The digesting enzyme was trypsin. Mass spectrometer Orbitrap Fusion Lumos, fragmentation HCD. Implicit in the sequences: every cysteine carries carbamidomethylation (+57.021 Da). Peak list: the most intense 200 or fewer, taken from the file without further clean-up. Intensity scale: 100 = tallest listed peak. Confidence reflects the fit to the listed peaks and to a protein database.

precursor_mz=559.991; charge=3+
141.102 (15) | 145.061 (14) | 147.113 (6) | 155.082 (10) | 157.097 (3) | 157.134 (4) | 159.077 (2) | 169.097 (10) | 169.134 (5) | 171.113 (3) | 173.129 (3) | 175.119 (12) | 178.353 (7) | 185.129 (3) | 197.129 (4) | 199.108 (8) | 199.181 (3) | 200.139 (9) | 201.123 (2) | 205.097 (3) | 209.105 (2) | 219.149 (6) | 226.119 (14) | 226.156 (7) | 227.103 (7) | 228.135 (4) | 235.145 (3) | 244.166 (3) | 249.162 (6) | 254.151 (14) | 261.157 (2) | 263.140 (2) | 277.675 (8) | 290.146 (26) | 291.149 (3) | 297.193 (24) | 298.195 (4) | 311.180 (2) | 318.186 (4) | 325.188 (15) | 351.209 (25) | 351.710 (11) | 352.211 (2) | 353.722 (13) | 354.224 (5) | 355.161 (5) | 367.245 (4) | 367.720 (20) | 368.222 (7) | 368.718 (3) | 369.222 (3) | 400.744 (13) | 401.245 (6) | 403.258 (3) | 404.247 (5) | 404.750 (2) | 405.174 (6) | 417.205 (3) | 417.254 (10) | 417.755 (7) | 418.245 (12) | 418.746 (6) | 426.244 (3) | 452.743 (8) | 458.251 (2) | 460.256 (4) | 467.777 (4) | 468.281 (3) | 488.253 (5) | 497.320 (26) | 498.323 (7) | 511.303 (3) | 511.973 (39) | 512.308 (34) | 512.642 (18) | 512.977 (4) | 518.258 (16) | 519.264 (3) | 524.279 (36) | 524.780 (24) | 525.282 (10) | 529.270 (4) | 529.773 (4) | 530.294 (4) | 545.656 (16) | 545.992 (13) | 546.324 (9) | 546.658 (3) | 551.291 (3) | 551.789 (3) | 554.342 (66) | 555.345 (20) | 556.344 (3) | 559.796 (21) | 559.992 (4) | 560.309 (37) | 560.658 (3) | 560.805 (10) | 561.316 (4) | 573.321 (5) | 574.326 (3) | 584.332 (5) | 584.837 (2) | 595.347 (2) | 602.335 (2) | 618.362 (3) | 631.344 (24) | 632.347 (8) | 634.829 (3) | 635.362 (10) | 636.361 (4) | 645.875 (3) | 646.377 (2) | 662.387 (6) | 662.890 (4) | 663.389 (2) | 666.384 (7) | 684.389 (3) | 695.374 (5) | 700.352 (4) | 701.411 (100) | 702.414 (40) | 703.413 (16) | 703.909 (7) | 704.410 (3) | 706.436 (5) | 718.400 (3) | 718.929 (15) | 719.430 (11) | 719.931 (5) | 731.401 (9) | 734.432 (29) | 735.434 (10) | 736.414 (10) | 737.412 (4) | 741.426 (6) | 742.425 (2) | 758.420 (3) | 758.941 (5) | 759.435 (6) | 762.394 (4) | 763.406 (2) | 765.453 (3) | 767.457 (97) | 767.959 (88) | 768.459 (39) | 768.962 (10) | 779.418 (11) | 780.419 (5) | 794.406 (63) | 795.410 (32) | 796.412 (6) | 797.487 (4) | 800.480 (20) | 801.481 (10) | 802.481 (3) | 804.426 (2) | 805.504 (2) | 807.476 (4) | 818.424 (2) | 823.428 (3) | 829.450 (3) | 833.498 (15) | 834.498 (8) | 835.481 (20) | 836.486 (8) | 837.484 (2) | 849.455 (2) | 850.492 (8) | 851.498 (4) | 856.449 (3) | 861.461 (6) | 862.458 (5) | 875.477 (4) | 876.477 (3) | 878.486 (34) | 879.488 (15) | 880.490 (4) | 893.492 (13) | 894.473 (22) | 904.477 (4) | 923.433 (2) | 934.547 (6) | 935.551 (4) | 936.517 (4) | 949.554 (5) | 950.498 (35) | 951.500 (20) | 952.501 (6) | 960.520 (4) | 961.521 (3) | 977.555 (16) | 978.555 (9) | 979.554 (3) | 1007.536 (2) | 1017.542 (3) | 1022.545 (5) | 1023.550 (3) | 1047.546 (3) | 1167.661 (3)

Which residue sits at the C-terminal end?
Lysine (K)

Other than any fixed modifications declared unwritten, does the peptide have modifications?
Yes, namely carbamylation on the N-terminus.

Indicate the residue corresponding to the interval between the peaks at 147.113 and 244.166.
The spacing of 97.053 matches proline (P), whose residue mass is 97.053.

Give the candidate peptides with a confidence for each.
[Carbamyl]-TPLRPGGGVVFGPRPK
Confidence: 0.85
Competing matches: n/a

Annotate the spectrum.
145.061: b(1), 147.113: y(1), 155.082: int(PG), 157.097: int(GV), 205.097: int(FG), 226.156: y(2)-18, 244.166: y(2), 249.162: y(4)^2+, 277.675: y(5)^2+, 351.209: y(6)^2+, 351.710: y(6)^2+ isotope, 352.211: y(6)^2+ 2nd isotope, 367.245: int(PLR), 400.744: y(7)^2+, 401.245: y(7)^2+ isotope, 458.251: int(FGPR), 497.320: y(4), 498.323: y(4) isotope, 511.303: b(4), 511.973: y(15)^3+, 512.308: y(15)^3+ isotope, 512.642: y(15)^3+ 2nd isotope, 512.977: y(15)^3+ 3rd isotope, 554.342: y(5), 555.345: y(5) isotope, 556.344: y(5) 2nd isotope, 559.992: parent^3+, 584.332: y(12)^2+, 584.837: y(12)^2+ isotope, 631.344: b(13)-17^2+, 662.387: y(13)^2+, 662.890: y(13)^2+ isotope, 663.389: y(13)^2+ 2nd isotope, 684.389: y(6)-17, 701.411: y(6), 702.414: y(6) isotope, 703.413: y(6) 2nd isotope, 718.929: y(14)^2+, 719.430: y(14)^2+ isotope, 719.931: y(14)^2+ 2nd isotope, 758.941: y(15)-17^2+, 762.394: b(8)-17, 767.457: y(15)^2+, 767.959: y(15)^2+ isotope, 768.459: y(15)^2+ 2nd isotope, 768.962: y(15)^2+ 3rd isotope, 779.418: b(8), 780.419: b(8) isotope, 800.480: y(7), 801.481: y(7) isotope, 802.481: y(7) 2nd isotope, 850.492: a(9), 851.498: a(9) isotope, 861.461: b(9)-17, 862.458: b(9)-17 isotope, 878.486: b(9), 879.488: b(9) isotope, 880.490: b(9) 2nd isotope, 949.554: a(10), 960.520: b(10)-17, 961.521: b(10)-17 isotope, 977.555: b(10), 978.555: b(10) isotope, 979.554: b(10) 2nd isotope, 1167.661: y(12)